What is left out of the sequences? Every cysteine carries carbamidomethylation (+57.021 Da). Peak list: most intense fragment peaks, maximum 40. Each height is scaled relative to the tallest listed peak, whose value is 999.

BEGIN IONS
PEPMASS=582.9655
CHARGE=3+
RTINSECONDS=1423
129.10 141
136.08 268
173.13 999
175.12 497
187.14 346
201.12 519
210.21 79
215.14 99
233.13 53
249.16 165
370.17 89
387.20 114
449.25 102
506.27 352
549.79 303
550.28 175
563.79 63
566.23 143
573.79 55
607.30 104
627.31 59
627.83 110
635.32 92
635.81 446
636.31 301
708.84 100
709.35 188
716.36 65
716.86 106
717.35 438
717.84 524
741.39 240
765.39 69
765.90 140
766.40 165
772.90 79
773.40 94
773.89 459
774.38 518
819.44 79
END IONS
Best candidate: TVIYGN[+0.9840]SNRPSGIPDR, leaning, 75% / TVIYGNSN[+0.9840]RPSGIPDR, doubtful, 25%
Same sequence; the site is what is uncertain.
Protein match: Ig-like domain-containing protein (A0A452QF72)
Protein positions: 48-63
Fragment matches, assuming the first: 173.13 is a2, 201.12 is b2, 774.38 is y14²⁺ 13C, 175.12 is y1, 773.89 is y14²⁺, 635.81 is y12²⁺, 717.35 is y13²⁺, 506.27 is y9²⁺, 549.79 is y10²⁺, 136.08 is Imm-Y, 741.39 is y7, 387.20 is y3, 607.30 is y11²⁺, 449.25 is y8²⁺, 370.17 is y3-NH3, 627.31 is y6-NH3

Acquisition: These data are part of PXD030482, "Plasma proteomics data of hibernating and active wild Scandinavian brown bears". Organism of origin: Ursus arctos arctos. Experimental condition: material: blood plasma (EDTA); extract: 50K MWCO filter permeate. enzyme=trypsin. Fragment spectra were generated by HCD and measured on Q Exactive HF.